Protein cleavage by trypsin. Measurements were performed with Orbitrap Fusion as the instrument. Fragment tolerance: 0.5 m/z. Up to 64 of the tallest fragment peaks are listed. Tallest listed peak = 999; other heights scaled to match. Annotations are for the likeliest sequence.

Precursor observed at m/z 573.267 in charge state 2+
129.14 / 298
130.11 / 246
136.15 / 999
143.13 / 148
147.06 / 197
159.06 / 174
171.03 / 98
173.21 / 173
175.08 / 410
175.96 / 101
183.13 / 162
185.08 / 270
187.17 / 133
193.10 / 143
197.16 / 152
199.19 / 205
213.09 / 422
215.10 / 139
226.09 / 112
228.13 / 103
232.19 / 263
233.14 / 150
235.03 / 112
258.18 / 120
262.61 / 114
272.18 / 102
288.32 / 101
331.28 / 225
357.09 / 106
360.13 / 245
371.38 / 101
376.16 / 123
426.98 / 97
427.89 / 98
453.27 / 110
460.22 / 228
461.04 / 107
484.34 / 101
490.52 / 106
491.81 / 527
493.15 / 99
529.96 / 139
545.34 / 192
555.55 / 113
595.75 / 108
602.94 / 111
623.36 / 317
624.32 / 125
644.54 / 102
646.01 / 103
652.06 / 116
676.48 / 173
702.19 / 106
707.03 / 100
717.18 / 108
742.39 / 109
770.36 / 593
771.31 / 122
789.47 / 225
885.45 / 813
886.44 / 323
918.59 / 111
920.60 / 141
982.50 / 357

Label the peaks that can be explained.
885.45	y7
770.36	y6
491.81	y8 2+
175.08	y1
982.50	y8
886.44	y7 iso1
623.36	y5
232.19	y2
460.22	y4
331.28	y3
215.10	y2-NH3
624.32	y5 iso1
376.16	b3
771.31	y6 iso1

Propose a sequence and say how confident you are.
YPDFYEVGR, 0.95

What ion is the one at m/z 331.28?
That peak, m/z 331.28, is y3: the last 3 residues (VGR), charge 1+.

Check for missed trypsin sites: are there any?
None.

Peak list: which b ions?
b3.

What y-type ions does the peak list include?
y1, y2, y3, y4, y5, y6, y7 and y8.